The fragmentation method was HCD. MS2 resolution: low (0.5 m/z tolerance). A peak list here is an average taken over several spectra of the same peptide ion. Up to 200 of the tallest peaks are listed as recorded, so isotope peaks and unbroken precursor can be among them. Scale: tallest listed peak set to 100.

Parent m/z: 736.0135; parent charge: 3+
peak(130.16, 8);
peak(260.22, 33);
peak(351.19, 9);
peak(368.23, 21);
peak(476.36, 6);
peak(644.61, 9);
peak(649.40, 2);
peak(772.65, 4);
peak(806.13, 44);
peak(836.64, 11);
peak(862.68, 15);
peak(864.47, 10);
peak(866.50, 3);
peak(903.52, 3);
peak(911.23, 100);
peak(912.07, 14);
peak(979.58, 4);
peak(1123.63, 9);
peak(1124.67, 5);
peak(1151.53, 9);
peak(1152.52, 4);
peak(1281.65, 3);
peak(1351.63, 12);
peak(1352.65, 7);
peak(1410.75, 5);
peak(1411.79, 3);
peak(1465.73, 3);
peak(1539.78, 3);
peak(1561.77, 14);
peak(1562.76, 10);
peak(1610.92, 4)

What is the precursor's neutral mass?
2205.019 Da, calculated as (m/z − 1.00728) × 3.

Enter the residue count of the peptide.
Length: 19 residues.

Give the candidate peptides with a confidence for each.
{"EQQPLAEGDDTRFNETDIK": "near certain"}

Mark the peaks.
* 260.22 = y2
* 476.36 = y4
* 866.50 = y7
* 1123.63 = y9
* 1410.75 = y12
* 1539.78 = y13
* 1610.92 = y14
* 806.13 = y14++
* 862.68 = y15++
* 911.23 = y16++
* 130.16 = y1-NH3
* 644.61 = y17-H2O+++
* 368.23 = b3-H2O
* 649.40 = b6-H2O
* 1124.67 = y9 isotope
* 1411.79 = y12 isotope

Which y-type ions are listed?
y2, y4, y7, y9, y12, y13, y14, y15 and y16.